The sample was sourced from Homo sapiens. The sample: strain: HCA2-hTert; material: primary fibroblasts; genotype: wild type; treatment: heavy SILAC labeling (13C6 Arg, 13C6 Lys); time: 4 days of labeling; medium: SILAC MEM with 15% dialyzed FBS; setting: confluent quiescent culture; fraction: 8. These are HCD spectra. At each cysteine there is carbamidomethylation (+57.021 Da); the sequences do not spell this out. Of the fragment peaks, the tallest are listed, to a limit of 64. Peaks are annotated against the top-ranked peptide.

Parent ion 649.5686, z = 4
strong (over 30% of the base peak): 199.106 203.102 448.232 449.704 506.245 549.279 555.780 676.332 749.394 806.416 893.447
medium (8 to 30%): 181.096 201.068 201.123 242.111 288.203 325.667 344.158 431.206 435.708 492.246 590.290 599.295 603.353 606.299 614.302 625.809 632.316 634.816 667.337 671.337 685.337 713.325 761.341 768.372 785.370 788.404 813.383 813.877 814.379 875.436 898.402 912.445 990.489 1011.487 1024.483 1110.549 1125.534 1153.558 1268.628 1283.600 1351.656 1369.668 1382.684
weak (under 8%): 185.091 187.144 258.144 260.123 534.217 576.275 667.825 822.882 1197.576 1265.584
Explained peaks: 288.203 y(2) +LR | 448.232 y(3) +C | 549.279 y(4) +T | 325.667 y(5)^2+ +T | 749.394 y(6) +V | 806.416 y(7) +G | 893.447 y(8) +S | 1024.483 y(9) +M | 1125.534 y(10) +T | 1283.600 y(12) +SA | 203.102 b(2) +TT | 431.206 y(3)-NH3 | 632.316 y(5)-H2O | 788.404 y(7)-H2O | 875.436 y(8)-H2O | 1265.584 y(12)-H2O | 185.091 b(2)-H2O | 181.096 internal TP-H2O | 199.106 internal TP | 201.123 internal VT | 242.111 internal SAT-H2O | 258.144 internal VSA | 260.123 internal SAT | 534.217 internal PTYGD
Assignment: TTPTYGDLNHLVSATMSGVTTCLR
Est. probability: 0.99
Chemical formula: C109H179N31O38S2; Mass error: -0.6 ppm